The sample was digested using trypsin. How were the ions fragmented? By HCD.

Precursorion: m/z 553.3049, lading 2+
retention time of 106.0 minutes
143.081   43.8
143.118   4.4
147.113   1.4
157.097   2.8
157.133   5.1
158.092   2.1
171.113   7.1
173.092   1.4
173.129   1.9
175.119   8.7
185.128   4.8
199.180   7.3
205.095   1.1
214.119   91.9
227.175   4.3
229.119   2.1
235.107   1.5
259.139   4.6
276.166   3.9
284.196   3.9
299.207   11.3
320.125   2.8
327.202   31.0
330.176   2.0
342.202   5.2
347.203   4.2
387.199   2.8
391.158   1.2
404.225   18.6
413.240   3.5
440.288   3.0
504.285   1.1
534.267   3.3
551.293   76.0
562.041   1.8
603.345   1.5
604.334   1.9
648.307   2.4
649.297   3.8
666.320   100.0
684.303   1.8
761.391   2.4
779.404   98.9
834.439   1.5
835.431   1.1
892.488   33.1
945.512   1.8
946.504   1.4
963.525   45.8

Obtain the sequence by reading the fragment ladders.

Neutral mass 1104.595 Da (precursor m/z 553.3049, 2+).

Reading the y ions from the C-terminus, with water plus a proton (19.018) as the start:
y1 175.119: +156.101 = R
y2 276.166: +101.047 = T
y3 347.203: +71.037 = A
y4 404.225: +57.022 = G
y5 551.293: +147.068 = F
y6 666.320: +115.027 = D
y7 779.404: +113.084 = L/I
y8 892.488: +113.084 = L/I
y9 963.525: +71.037 = A
Taking the last y ion from MH+ leaves 142.08 = maybe A + A

b ladder as read from the N-terminus, with a proton (1.007) as the base:
b? 143.081: +142.074 = maybe A + A
b? 214.119: +71.038 = A
b? 327.202: +113.083 = L/I
b? 440.288: +113.086 = L/I

Reading, N- to C-terminus: <gap 142.074>ALLDFGATR (unresolved stretches are given as masses). L stands for leucine or isoleucine, which have the same mass.

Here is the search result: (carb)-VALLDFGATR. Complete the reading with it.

- (carb)-V: calculated 142.074, observed 142.074
Calculated mass 1104.593 Da; observed 1104.595 Da.

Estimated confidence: confident, 99%
Peak labels:
| m/z | ion |
|---|---|
| 143.08 | b1 |
| 157.13 | int(AL-CO) |
| 158.09 | y1-NH3 |
| 173.09 | int(AT) |
| 175.12 | y1 |
| 185.13 | int(AL) |
| 199.18 | int(LL-CO) |
| 205.10 | int(FG) |
| 214.12 | b2 |
| 227.18 | int(LL) |
| 229.12 | int(LD) |
| 259.14 | y2-NH3 |
| 276.17 | y2 |
| 299.21 | a3 |
| 320.13 | int(DFG) |
| 327.20 | b3 |
| 330.18 | y3-NH3 |
| 342.20 | int(LLD) |
| 347.20 | y3 |
| 387.20 | y4-NH3 |
| 404.23 | y4 |
| 413.24 | int(ALLD) |
| 440.29 | b4 |
| 534.27 | y5-NH3 |
| 551.29 | y5 |
| 648.31 | y6-H2O |
| 649.30 | y6-NH3 |
| 666.32 | y6 |
| 761.39 | y7-H2O |
| 779.40 | y7 |
| 892.49 | y8 |
| 945.51 | y9-H2O |
| 946.50 | y9-NH3 |
| 963.53 | y9 |